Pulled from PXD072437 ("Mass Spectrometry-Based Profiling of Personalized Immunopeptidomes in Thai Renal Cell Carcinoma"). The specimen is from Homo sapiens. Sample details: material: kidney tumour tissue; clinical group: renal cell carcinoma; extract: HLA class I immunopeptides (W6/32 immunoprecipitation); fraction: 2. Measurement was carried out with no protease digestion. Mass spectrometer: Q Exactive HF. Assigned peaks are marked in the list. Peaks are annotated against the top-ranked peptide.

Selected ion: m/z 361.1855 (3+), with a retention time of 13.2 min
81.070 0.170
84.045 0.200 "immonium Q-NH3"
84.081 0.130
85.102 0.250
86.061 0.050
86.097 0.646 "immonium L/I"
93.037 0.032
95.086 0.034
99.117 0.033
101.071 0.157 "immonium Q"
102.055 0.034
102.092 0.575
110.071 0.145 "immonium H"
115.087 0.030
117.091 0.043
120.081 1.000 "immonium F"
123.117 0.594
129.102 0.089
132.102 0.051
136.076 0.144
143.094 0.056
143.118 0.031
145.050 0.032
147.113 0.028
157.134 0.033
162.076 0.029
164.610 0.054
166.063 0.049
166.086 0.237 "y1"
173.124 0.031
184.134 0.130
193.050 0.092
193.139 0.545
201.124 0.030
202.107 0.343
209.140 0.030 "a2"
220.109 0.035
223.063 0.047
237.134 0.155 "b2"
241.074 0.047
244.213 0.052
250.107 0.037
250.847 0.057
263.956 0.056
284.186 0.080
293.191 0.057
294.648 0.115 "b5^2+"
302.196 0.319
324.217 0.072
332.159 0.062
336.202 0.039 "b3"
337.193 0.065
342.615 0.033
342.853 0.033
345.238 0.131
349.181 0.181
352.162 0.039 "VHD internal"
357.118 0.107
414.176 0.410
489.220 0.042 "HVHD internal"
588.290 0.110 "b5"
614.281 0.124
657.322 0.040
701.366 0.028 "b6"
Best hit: VHVHDLQSF
Assignment confidence: good
Elemental formula: C49H72N14O14; Calculated monoisotopic mass: 1080.5352 Da; Error: -0.5 ppm; Bonds covered: 5 of 8